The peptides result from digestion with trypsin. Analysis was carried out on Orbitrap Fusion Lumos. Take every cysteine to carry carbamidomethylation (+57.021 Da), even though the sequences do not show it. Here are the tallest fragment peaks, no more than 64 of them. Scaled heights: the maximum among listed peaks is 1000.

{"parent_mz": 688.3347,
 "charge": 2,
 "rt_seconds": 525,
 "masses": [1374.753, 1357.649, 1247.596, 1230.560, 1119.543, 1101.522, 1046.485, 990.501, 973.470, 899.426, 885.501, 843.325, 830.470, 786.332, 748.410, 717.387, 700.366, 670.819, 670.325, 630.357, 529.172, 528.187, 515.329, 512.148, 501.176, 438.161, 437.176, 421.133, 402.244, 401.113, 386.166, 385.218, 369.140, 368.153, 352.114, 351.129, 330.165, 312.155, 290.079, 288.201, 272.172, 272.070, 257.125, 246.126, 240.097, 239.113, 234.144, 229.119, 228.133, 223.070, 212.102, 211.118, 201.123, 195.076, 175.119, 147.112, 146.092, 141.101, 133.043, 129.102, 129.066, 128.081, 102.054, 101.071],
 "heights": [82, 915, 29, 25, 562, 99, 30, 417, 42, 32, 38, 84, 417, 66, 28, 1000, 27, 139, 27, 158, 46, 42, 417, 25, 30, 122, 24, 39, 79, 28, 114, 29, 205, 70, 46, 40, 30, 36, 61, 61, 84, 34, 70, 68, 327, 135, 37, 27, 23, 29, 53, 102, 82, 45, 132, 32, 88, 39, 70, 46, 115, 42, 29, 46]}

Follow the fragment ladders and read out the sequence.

The precursor m/z of 688.3347 at charge 2+ translates to a neutral mass of 1374.655 Da.

y ions in order from the C-terminus, measured from water plus a proton (19.018):
y1 175.119: +156.101 = R
y2 288.201: +113.082 = L/I
y3 402.244: +114.043 = N
y4 515.329: +113.085 = L/I
y5 630.357: +115.028 = D
y6 717.387: +87.030 = S
y7 830.470: +113.083 = L/I
y8 990.501: +160.031 = C(+57.02)
y9 1119.543: +129.042 = E
y10 1247.596: +128.053 = Q
Remaining mass between the last y ion and MH+: 128.07 = Q

b series, read from the N-terminus, starting from a proton (1.007):
b2 257.125: +256.118 = a mass that would fit Q + Q
b3 386.166: +129.041 = E

Peptide match QQECISDLNLR; calc. mass 1374.656 Da. These steps cannot tell L from I.

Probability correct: 0.99
Interpreted peaks: 101.07 = a1, 102.05 = E immonium, 133.04 = C(cam) immonium, 175.12 = y1, 201.12 = int. IS, 228.13 = int. LN, 229.12 = int. DL, 239.11 = b2-H2O, 240.10 = b2-NH3, 257.13 = b2, 272.07 = int. EC-H2O, 288.20 = y2, 290.08 = int. EC, 368.15 = b3-H2O, 369.14 = b3-NH3, 385.22 = y3-NH3, 386.17 = b3, 402.24 = y3, 515.33 = y4, 528.19 = b4-H2O, 529.17 = b4-NH3, 630.36 = y5, 700.37 = y6-NH3, 717.39 = y6, 830.47 = y7, 843.33 = b7-H2O, 973.47 = y8-NH3, 990.50 = y8, 1119.54 = y9, 1247.60 = y10